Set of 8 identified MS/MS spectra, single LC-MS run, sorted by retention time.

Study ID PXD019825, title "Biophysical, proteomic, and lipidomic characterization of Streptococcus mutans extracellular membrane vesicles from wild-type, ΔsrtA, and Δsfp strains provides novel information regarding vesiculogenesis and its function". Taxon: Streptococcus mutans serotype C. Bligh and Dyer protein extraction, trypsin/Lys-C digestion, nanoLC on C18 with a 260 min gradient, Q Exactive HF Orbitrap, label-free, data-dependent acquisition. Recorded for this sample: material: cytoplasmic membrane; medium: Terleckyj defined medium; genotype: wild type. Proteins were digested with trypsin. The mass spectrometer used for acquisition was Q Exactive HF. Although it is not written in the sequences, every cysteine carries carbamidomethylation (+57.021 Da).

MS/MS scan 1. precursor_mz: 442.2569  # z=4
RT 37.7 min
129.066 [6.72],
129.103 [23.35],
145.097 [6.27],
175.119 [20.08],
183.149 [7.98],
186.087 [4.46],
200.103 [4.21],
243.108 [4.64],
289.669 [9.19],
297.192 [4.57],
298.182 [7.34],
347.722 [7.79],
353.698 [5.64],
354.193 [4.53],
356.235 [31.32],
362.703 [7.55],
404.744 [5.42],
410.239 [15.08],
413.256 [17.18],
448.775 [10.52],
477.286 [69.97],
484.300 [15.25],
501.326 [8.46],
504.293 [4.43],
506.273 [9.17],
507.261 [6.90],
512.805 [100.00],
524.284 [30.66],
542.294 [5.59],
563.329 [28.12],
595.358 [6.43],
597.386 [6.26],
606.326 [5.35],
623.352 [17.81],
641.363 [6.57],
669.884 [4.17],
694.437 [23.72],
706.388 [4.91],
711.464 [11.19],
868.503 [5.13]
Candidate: EGLKNVTAGANPIGIRR
Reliability: 99%
Assignments:
129.066 [6.72] AG internal,
129.103 [23.35] n/a,
145.097 [6.27] n/a,
175.119 [20.08] y_1,
183.149 [7.98] n/a,
186.087 [4.46] AN internal,
200.103 [4.21] AGA internal,
243.108 [4.64] GAN internal,
289.669 [9.19] n/a,
297.192 [4.57] n/a,
298.182 [7.34] n/a,
347.722 [7.79] y_6-NH3++,
353.698 [5.64] n/a,
354.193 [4.53] n/a,
356.235 [31.32] y_6++,
362.703 [7.55] b_7-H2O++,
404.744 [5.42] y_7-NH3++,
410.239 [15.08] b_4-H2O,
413.256 [17.18] y_7++,
448.775 [10.52] y_8++,
477.286 [69.97] y_9++,
484.300 [15.25] y_4-NH3,
501.326 [8.46] y_4,
504.293 [4.43] y_10-NH3++,
506.273 [9.17] n/a,
507.261 [6.90] n/a,
512.805 [100.00] y_10++,
524.284 [30.66] b_5-H2O,
542.294 [5.59] b_5,
563.329 [28.12] y_11++,
595.358 [6.43] n/a,
597.386 [6.26] y_5-NH3,
606.326 [5.35] n/a,
623.352 [17.81] b_6-H2O,
641.363 [6.57] b_6,
669.884 [4.17] y_13++,
694.437 [23.72] y_6-NH3,
706.388 [4.91] n/a,
711.464 [11.19] y_6,
868.503 [5.13] n/a

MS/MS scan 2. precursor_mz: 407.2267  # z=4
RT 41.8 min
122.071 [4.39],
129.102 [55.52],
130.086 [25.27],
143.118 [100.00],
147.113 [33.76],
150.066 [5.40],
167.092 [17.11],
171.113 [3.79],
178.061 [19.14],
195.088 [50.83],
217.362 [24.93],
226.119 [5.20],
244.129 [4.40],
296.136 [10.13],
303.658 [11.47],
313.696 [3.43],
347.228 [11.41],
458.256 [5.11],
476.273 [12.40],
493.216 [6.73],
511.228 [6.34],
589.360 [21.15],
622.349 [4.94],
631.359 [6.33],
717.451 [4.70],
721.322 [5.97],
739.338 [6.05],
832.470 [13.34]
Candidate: GLGHTGGTLDKLESIK
Reliability: 99%
Assignments:
122.071 [4.39] n/a,
129.102 [55.52] y_1-H2O,
130.086 [25.27] y_1-NH3,
143.118 [100.00] a_2,
147.113 [33.76] y_1,
150.066 [5.40] n/a,
167.092 [17.11] GH-CO internal,
171.113 [3.79] b_2,
178.061 [19.14] n/a,
195.088 [50.83] GH internal,
217.362 [24.93] n/a,
226.119 [5.20] n/a,
244.129 [4.40] DK internal,
296.136 [10.13] GHT internal,
303.658 [11.47] n/a,
313.696 [3.43] n/a,
347.228 [11.41] y_3,
458.256 [5.11] y_4-H2O,
476.273 [12.40] y_4,
493.216 [6.73] n/a,
511.228 [6.34] n/a,
589.360 [21.15] y_5,
622.349 [4.94] y_12-H2O++,
631.359 [6.33] y_12++,
717.451 [4.70] y_6,
721.322 [5.97] n/a,
739.338 [6.05] n/a,
832.470 [13.34] y_7

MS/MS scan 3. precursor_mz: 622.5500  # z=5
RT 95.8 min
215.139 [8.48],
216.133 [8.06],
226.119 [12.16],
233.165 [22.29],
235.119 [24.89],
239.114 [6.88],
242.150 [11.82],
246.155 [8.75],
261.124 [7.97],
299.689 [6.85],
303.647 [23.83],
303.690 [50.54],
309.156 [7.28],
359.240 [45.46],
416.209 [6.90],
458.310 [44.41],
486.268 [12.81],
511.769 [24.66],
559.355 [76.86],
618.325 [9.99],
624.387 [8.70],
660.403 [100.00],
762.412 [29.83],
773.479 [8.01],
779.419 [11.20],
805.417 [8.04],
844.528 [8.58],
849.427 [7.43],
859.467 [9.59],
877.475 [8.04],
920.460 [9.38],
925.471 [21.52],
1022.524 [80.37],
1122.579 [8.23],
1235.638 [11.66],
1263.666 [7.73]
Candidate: SKPHVNIGTIGHVDHGKTTLTAAITTVLAR
Reliability: 90%
Assignments:
215.139 [8.48] TI internal,
216.133 [8.06] b_2,
226.119 [12.16] n/a,
233.165 [22.29] n/a,
235.119 [24.89] PH internal,
239.114 [6.88] n/a,
242.150 [11.82] n/a,
246.155 [8.75] y_2,
261.124 [7.97] n/a,
299.689 [6.85] n/a,
303.647 [23.83] n/a,
303.690 [50.54] n/a,
309.156 [7.28] n/a,
359.240 [45.46] y_3,
416.209 [6.90] n/a,
458.310 [44.41] y_4,
486.268 [12.81] n/a,
511.769 [24.66] n/a,
559.355 [76.86] y_5,
618.325 [9.99] n/a,
624.387 [8.70] n/a,
660.403 [100.00] y_6,
762.412 [29.83] n/a,
773.479 [8.01] y_7,
779.419 [11.20] b_23+++,
805.417 [8.04] n/a,
844.528 [8.58] y_8,
849.427 [7.43] n/a,
859.467 [9.59] n/a,
877.475 [8.04] n/a,
920.460 [9.38] n/a,
925.471 [21.52] n/a,
1022.524 [80.37] n/a,
1122.579 [8.23] n/a,
1235.638 [11.66] n/a,
1263.666 [7.73] n/a

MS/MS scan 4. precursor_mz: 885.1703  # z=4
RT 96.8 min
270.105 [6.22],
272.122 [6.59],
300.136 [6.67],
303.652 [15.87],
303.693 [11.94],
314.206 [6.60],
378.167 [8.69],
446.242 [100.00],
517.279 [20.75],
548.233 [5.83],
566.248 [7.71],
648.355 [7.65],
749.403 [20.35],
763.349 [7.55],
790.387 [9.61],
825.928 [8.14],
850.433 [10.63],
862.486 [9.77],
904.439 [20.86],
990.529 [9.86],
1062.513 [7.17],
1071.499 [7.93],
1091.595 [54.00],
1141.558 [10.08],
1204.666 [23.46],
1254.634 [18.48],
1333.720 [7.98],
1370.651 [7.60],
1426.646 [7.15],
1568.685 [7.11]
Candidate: TIVFNTNHDVLDGTETVISGASCTTNCLAPMAK
Reliability: 90%
Assignments:
270.105 [6.22] n/a,
272.122 [6.59] n/a,
300.136 [6.67] APM internal,
303.652 [15.87] n/a,
303.693 [11.94] n/a,
314.206 [6.60] b_3,
378.167 [8.69] n/a,
446.242 [100.00] y_4,
517.279 [20.75] y_5,
548.233 [5.83] n/a,
566.248 [7.71] n/a,
648.355 [7.65] n/a,
749.403 [20.35] n/a,
763.349 [7.55] n/a,
790.387 [9.61] y_7,
825.928 [8.14] n/a,
850.433 [10.63] n/a,
862.486 [9.77] n/a,
904.439 [20.86] y_8,
990.529 [9.86] n/a,
1062.513 [7.17] n/a,
1071.499 [7.93] n/a,
1091.595 [54.00] n/a,
1141.558 [10.08] b_10,
1204.666 [23.46] n/a,
1254.634 [18.48] b_11,
1333.720 [7.98] n/a,
1370.651 [7.60] n/a,
1426.646 [7.15] n/a,
1568.685 [7.11] y_15

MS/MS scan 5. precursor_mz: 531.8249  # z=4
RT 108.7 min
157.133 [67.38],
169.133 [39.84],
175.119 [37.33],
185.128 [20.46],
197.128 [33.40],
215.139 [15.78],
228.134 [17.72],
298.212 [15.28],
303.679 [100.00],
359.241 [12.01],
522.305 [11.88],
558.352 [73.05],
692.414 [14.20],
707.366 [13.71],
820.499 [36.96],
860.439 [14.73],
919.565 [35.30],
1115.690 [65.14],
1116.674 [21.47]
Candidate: LALLEADVALPVVKEFIKR
Reliability: 90%
Assignments:
157.133 [67.38] a_2,
169.133 [39.84] PV-CO internal,
175.119 [37.33] y_1,
185.128 [20.46] b_2,
197.128 [33.40] PV internal,
215.139 [15.78] n/a,
228.134 [17.72] n/a,
298.212 [15.28] b_3,
303.679 [100.00] n/a,
359.241 [12.01] n/a,
522.305 [11.88] n/a,
558.352 [73.05] y_9++,
692.414 [14.20] y_5,
707.366 [13.71] n/a,
820.499 [36.96] y_6,
860.439 [14.73] n/a,
919.565 [35.30] y_7,
1115.690 [65.14] y_9,
1116.674 [21.47] n/a

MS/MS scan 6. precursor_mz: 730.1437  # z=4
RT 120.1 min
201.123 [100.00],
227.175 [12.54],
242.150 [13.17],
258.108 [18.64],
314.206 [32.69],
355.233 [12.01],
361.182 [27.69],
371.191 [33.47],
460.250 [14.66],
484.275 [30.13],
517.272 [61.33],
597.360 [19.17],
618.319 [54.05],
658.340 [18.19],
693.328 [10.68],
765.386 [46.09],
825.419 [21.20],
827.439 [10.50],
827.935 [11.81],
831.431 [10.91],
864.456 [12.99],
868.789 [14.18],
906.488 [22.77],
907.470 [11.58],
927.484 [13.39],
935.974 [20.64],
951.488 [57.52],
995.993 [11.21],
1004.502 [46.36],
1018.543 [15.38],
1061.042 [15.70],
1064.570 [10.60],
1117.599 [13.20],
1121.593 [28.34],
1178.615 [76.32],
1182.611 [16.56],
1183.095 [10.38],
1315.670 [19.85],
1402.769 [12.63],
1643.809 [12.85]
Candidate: TVLIQELIHNIAQEHGGISVFTGVGER
Reliability: 99%
Assignments:
201.123 [100.00] b_2,
227.175 [12.54] LI internal,
242.150 [13.17] IQ internal,
258.108 [18.64] QE internal,
314.206 [32.69] b_3,
355.233 [12.01] LIQ internal,
361.182 [27.69] y_3,
371.191 [33.47] IQE internal,
460.250 [14.66] y_4,
484.275 [30.13] LIQE internal,
517.272 [61.33] y_5,
597.360 [19.17] n/a,
618.319 [54.05] y_6,
658.340 [18.19] y_13++,
693.328 [10.68] n/a,
765.386 [46.09] y_7,
825.419 [21.20] n/a,
827.439 [10.50] n/a,
827.935 [11.81] n/a,
831.431 [10.91] n/a,
864.456 [12.99] y_8,
868.789 [14.18] y_24+++,
906.488 [22.77] y_25+++,
907.470 [11.58] n/a,
927.484 [13.39] n/a,
935.974 [20.64] y_18++,
951.488 [57.52] y_9,
995.993 [11.21] y_19-NH3++,
1004.502 [46.36] y_19++,
1018.543 [15.38] b_19-H2O++,
1061.042 [15.70] y_20++,
1064.570 [10.60] y_10,
1117.599 [13.20] n/a,
1121.593 [28.34] y_11,
1178.615 [76.32] y_12,
1182.611 [16.56] n/a,
1183.095 [10.38] n/a,
1315.670 [19.85] y_13,
1402.769 [12.63] n/a,
1643.809 [12.85] y_16

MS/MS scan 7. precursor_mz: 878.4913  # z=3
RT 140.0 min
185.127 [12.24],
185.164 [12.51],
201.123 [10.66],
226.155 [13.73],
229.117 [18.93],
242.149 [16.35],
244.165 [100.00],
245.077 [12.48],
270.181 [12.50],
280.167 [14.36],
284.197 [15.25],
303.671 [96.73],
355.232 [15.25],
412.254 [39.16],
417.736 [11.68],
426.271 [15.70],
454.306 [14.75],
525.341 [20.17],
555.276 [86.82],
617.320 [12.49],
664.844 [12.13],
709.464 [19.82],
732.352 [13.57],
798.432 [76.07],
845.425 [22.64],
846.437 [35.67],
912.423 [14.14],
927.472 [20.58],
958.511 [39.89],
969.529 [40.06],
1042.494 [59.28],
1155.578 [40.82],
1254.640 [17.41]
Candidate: VAIAGILAMEPSILVLDEPTAGLDPK
Reliability: 90%
Assignments:
185.127 [12.24] AI internal,
185.164 [12.51] n/a,
201.123 [10.66] SI internal,
226.155 [13.73] y_2-H2O,
229.117 [18.93] LD internal,
242.149 [16.35] IAG internal,
244.165 [100.00] y_2,
245.077 [12.48] DE internal,
270.181 [12.50] n/a,
280.167 [14.36] n/a,
284.197 [15.25] b_3,
303.671 [96.73] n/a,
355.232 [15.25] b_4,
412.254 [39.16] b_5,
417.736 [11.68] n/a,
426.271 [15.70] n/a,
454.306 [14.75] n/a,
525.341 [20.17] b_6,
555.276 [86.82] PTAGLD internal,
617.320 [12.49] n/a,
664.844 [12.13] n/a,
709.464 [19.82] b_8,
732.352 [13.57] n/a,
798.432 [76.07] y_8,
845.425 [22.64] n/a,
846.437 [35.67] n/a,
912.423 [14.14] n/a,
927.472 [20.58] y_9,
958.511 [39.89] n/a,
969.529 [40.06] b_10,
1042.494 [59.28] y_10,
1155.578 [40.82] y_11,
1254.640 [17.41] y_12

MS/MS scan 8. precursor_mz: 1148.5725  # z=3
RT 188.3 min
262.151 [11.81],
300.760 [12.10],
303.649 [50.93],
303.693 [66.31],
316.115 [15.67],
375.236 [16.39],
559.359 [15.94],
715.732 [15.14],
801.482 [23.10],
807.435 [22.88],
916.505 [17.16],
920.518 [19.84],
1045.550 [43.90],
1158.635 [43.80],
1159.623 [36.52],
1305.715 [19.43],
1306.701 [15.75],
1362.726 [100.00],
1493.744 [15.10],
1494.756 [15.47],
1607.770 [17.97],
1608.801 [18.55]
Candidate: LNHVETLILDEADEMLNMGFLEDIEAIISR
Reliability: 90%
Assignments:
262.151 [11.81] y_2,
300.760 [12.10] n/a,
303.649 [50.93] n/a,
303.693 [66.31] n/a,
316.115 [15.67] DEA internal,
375.236 [16.39] y_3,
559.359 [15.94] y_5,
715.732 [15.14] n/a,
801.482 [23.10] y_7,
807.435 [22.88] b_7,
916.505 [17.16] y_8,
920.518 [19.84] b_8,
1045.550 [43.90] y_9,
1158.635 [43.80] y_10,
1159.623 [36.52] n/a,
1305.715 [19.43] y_11,
1306.701 [15.75] n/a,
1362.726 [100.00] y_12,
1493.744 [15.10] n/a,
1494.756 [15.47] n/a,
1607.770 [17.97] n/a,
1608.801 [18.55] y_28++